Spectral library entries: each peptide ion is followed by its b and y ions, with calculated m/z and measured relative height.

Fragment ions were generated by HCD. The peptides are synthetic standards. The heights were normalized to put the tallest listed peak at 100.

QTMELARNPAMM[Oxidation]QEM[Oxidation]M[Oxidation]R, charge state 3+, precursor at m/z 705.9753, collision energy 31
230.114	37	b2
437.167	8	y6²⁺
469.190	16	y3
502.687	19	y7²⁺
586.732	22	y9²⁺
598.232	22	y4
721.804	20	y11²⁺
726.291	50	y5
757.323	84	y12²⁺
813.865	70	y13²⁺
873.326	36	y6
878.386	58	y14²⁺
943.906	100	y15²⁺
994.430	24	y16²⁺
1004.367	43	y7

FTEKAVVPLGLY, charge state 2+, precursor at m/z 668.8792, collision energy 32
182.081	58	y1
249.123	6	b2
295.165	22	y2
352.187	6	y3
378.166	3	b3
388.221	3	b7²⁺
436.747	25	b8²⁺
465.271	4	y4
493.289	3	b9²⁺
506.261	8	b4
521.800	6	b10²⁺
562.324	61	y5
577.298	21	b5
661.392	10	y6
676.366	48	b6
775.435	100	b7
872.488	4	b8
959.592	1	y9
985.572	14	b9
1042.593	96	b10
1088.635	3	y10
1155.677	9	b11
1189.683	1	y11

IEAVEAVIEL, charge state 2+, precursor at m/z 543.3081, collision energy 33
132.102	46	y1
243.134	100	b2
261.145	11	y2
314.171	13	b3
413.239	15	b4
542.282	12	b5
613.319	46	b6
712.388	24	b7

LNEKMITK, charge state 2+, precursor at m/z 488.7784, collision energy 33
147.113	63	y1
228.134	50	b2
248.160	56	y2
310.694	2	y5²⁺
357.177	13	b3
361.245	23	y3
375.215	6	y6²⁺
415.726	2	b7²⁺
432.236	100	y7²⁺
485.272	9	b4
492.285	41	y4
616.312	39	b5
620.380	45	y5
729.396	17	b6
749.423	76	y6
830.444	9	b7
863.466	62	y7

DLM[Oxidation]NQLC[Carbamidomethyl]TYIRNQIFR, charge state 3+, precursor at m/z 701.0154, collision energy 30
175.119	11	y1
229.118	23	b2
376.154	20	b3
473.783	4	y7²⁺
605.838	22	y9²⁺
618.255	3	b5
685.854	55	y10²⁺
742.396	66	y11²⁺
806.425	41	y12²⁺
863.446	100	y13²⁺
936.964	25	y14²⁺

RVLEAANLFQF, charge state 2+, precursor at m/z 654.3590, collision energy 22
166.086	8	y1
256.177	1	b2
294.145	52	y2
320.692	1	b6²⁺
369.261	4	b3
377.714	9	b7²⁺
434.256	57	b8²⁺
441.213	17	y3
498.303	7	b4
507.790	41	b9²⁺
554.297	4	y4
569.341	8	b5
571.819	26	b10²⁺
640.378	14	b6
668.340	3	y5
739.377	2	y6
754.421	40	b7
810.414	1	y7
867.505	100	b8
939.457	1	y8
1014.573	96	b9
1052.541	1	y9
1142.632	11	b10

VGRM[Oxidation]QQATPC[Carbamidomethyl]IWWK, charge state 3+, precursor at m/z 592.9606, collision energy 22
147.113	5	y1
157.097	1	b2
294.650	3	b5²⁺
313.198	1	b3
333.192	6	y2
358.679	16	b6²⁺
394.198	31	b7²⁺
444.721	63	b8²⁺
445.223	79	y6²⁺
493.248	2	b9²⁺
495.747	12	y7²⁺
519.271	4	y3
573.263	3	b10²⁺
588.292	4	b5
595.295	1	y9²⁺
629.805	3	b11²⁺
632.355	2	y4
659.324	1	y10²⁺
716.351	4	b6
722.845	3	b12²⁺
787.388	7	b7
792.386	4	y5
810.892	1	y12²⁺
815.885	2	b13²⁺
839.403	7	y13²⁺
888.436	17	b8
889.439	100	y6
990.487	17	y7
1061.524	9	y8

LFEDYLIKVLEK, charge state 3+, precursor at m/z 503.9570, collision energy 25
147.113	3	y1
261.160	13	b2
276.155	2	y2
308.705	1	y5²⁺
365.247	1	y6²⁺
389.239	1	y3
390.202	1	b3
421.789	1	y7²⁺
488.308	2	y4
503.321	9	y8²⁺
505.229	1	b4
560.834	10	y9²⁺
616.403	5	y5
617.858	1	b10²⁺
625.356	100	y10²⁺
668.293	2	b5
698.890	84	y11²⁺
729.487	5	y6
781.377	1	b6
842.571	3	y7
894.461	1	b7
1005.634	1	y8
1120.661	2	y9
1234.708	1	b10
1249.704	1	y10

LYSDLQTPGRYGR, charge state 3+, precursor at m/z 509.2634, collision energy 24
175.119	1	y1
277.155	7	b2
353.193	1	y6²⁺
364.187	1	b3
395.204	1	y3
403.717	1	y7²⁺
467.746	3	y8²⁺
479.214	1	b4
524.288	9	y9²⁺
581.802	6	y10²⁺
592.298	1	b5
625.318	100	y11²⁺
705.379	1	y6
706.849	22	y12²⁺

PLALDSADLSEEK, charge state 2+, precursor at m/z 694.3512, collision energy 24
147.113	9	y1
211.144	73	b2
276.155	12	y2
282.181	69	b3
395.265	28	b4
405.198	4	y3
492.230	10	y4
510.292	28	b5
597.324	4	b6
605.314	15	y5
645.825	5	y12²⁺
668.361	4	b7
720.341	11	y6
783.388	10	b8
791.378	12	y7
878.410	36	y8
896.472	4	b9
993.437	63	y9
1106.521	42	y10
1177.558	100	y11
1241.590	3	b12
1290.642	15	y12

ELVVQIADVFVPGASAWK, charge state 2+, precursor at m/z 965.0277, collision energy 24
147.113	1	y1
243.134	13	b2
333.192	4	y2
342.202	24	b3
404.229	2	y3
441.271	11	b4
491.261	6	y4
562.298	1	y5
569.329	17	b5
619.320	2	y6
680.867	1	y13²⁺
682.413	20	b6
716.373	100	y7
744.896	2	y14²⁺
753.451	8	b7
794.430	2	y15²⁺
815.441	21	y8
843.964	1	y16²⁺
868.477	9	b8
962.509	36	y9
967.546	15	b9
1061.578	11	y10
1114.614	11	b10
1176.605	22	y11
1213.683	8	b11
1247.642	43	y12
1360.726	19	y13
1488.785	12	y14
1587.853	4	y15

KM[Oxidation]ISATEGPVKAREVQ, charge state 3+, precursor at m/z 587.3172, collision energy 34
147.076	40	y1
195.114	17	b3²⁺
246.145	3	y2
266.148	2	y4²⁺
276.138	17	b2
301.666	4	y5²⁺
365.714	17	y6²⁺
389.222	8	b3
415.248	3	y7²⁺
417.705	4	b8²⁺
463.775	39	y8²⁺
466.231	3	b9²⁺
476.254	4	b4
492.285	95	y9²⁺
531.289	17	y4
547.291	13	b5
556.807	12	y10²⁺
602.326	84	y5
607.330	27	y11²⁺
642.849	29	y12²⁺
648.339	16	b6
686.365	100	y13²⁺
730.421	94	y6
742.907	97	y14²⁺
757.903	4	b14²⁺
777.381	13	b7
807.438	11	b15²⁺
816.425	43	y15²⁺
829.489	29	y7
834.403	33	b8
926.542	38	y8
983.563	53	y9
1030.524	4	b10
1112.606	15	y10
1213.654	11	y11
1284.691	6	y12
1371.723	7	y13